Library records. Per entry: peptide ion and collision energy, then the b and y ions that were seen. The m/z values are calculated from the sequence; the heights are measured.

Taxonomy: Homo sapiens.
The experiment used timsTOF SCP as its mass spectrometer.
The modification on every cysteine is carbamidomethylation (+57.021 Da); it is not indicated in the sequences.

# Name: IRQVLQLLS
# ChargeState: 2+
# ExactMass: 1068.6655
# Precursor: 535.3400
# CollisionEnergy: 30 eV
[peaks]
219.134 | 81 (y2),
270.192 | 94 (b2),
398.251 | 65 (b3),
497.319 | 98 (b4),
610.404 | 100 (b5),
738.462 | 93 (b6),
851.546 | 86 (b7)
//

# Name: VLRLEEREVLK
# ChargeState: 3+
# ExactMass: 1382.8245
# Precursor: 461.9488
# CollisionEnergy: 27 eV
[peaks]
369.261 | 36 (b3),
448.769 | 23 (b7++),
482.345 | 69 (b4),
488.308 | 52 (y4),
508.293 | 56 (y8++),
513.291 | 69 (b8++),
562.825 | 100 (b9++),
611.388 | 31 (b5),
619.367 | 67 (b10++),
642.885 | 59 (y10++),
644.409 | 36 (y5)
//

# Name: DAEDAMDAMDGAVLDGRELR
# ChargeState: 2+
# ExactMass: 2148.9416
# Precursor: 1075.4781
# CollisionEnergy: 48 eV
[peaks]
288.203 | 100 (y2),
502.178 | 55 (b5),
630.368 | 61 (y5),
633.218 | 33 (b6),
748.245 | 7 (b7),
819.283 | 39 (b8),
1085.606 | 69 (y10),
1292.477 | 29 (b13)
//